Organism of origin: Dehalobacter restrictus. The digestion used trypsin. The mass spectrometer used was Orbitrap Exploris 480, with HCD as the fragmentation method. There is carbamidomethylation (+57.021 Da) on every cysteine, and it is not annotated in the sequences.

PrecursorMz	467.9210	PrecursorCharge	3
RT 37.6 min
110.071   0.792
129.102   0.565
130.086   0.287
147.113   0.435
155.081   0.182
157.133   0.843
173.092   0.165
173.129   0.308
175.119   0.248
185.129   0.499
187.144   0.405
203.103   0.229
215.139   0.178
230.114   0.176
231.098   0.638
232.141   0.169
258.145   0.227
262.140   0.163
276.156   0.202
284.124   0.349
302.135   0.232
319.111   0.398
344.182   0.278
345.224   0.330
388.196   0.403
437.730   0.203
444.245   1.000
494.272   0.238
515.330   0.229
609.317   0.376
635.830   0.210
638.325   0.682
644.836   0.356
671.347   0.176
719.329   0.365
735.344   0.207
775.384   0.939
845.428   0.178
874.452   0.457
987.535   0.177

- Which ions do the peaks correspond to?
  147.113 -> y(1), 276.156 -> y(2), 444.245 -> y(4), 638.325 -> y(6), 775.384 -> y(7), 388.196 -> y(7)++, 874.452 -> y(8), 437.730 -> y(8)++, 987.535 -> y(9), 494.272 -> y(9)++, 609.317 -> y(11)++, 644.836 -> y(12)++, 185.129 -> b(2), 129.102 -> y(1)-H2O, 130.086 -> y(1)-NH3, 258.145 -> y(2)-H2O, 635.830 -> y(12)-H2O++, 157.133 -> a(2), 155.081 -> int AT-H2O, 173.092 -> int AT, 203.103 -> int TE-CO, 231.098 -> int TE, 284.124 -> int ATE-H2O, 302.135 -> int ATE, 344.182 -> int TEI, 110.071 -> H immonium

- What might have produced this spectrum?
  1) IATEIVHGHPAEK [firm]

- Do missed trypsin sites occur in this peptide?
  No site was missed.

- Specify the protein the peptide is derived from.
  Universal stress protein (GQ588_01625, A0A857DFY0), residues 81 to 93.

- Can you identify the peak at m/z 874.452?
  m/z 874.452 corresponds to y(8), i.e. the last 8 residues (VHGHPAEK), charge 1+.

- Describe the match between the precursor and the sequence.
  Using the theoretical m/z of 467.9210, one obtains an error of 0.0 ppm.